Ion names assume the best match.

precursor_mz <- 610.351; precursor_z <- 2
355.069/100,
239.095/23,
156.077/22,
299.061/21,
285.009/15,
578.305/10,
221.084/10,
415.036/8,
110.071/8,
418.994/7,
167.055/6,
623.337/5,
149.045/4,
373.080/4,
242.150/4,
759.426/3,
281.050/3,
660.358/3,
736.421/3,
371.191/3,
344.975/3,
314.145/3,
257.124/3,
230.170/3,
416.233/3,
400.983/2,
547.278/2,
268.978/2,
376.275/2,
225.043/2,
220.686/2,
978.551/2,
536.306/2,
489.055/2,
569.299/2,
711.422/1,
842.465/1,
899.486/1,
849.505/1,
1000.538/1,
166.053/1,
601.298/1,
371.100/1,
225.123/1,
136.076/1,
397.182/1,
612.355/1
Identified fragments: 376.275: y1+, 536.306: y2+, 623.337: y3+, 736.421: y4+, 849.505: y5+, 978.551: y6+, 242.150: b2+, 371.191: b3+, 225.123: b2-NH3+, 230.170: tag ion
Putative IDs:
#1 LQELLSC[+57.0215]K[+229.1629]: fairly confident, 90%
Modified residues: carbamidomethylation on C7 and a TMT 6/10/11-plex tag on K8 | Chemical formula: C50[13C]4H95N12[15N]O16S | Calculated monoisotopic mass: 1218.6845 Da | Backbone bonds with an ion: 6 of 7 | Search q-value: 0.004 | Protein: UTP--glucose-1-phosphate uridylyltransferase (galU, A0A6P1ZF85) | Location: 282-289

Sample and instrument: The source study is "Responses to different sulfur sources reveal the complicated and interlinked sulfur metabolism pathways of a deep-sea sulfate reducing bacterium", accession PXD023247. The analysed material came from Oceanidesulfovibrio marinus. Experimental condition: run type: fraction series; strain: CS1; material: cells. Digestion protease: trypsin. Fragmentation by HCD; spectra measured on Q Exactive Plus.